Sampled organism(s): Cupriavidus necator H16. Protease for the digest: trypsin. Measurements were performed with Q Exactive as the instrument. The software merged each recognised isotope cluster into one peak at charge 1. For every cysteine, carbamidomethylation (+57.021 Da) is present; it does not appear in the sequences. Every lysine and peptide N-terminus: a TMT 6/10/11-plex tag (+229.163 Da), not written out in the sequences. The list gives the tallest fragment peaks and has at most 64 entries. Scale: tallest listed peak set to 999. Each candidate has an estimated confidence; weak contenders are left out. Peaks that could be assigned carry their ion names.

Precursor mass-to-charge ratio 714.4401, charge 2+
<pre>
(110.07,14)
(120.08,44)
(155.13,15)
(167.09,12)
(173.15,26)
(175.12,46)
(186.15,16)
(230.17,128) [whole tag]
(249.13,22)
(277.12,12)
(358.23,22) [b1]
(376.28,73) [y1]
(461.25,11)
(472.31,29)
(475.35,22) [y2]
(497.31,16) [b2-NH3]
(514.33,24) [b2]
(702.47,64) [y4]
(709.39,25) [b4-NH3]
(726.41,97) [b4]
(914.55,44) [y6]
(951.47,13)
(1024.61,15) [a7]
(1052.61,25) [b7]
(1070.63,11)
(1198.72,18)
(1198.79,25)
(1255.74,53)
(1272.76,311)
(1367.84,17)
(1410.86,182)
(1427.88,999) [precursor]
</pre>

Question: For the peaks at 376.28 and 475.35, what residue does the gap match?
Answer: The gap amounts to 99.07; the matching residue is valine (V) at residue mass 99.07.

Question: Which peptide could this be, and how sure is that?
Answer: QRPDVQVK
Estimated confidence: confident

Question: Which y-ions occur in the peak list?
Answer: y1, y2, y4 and y6.

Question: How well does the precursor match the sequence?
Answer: Compared with the calculated m/z (714.4404), the error amounts to -0.4 ppm.

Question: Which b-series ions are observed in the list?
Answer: b1, b2, b4 and b7.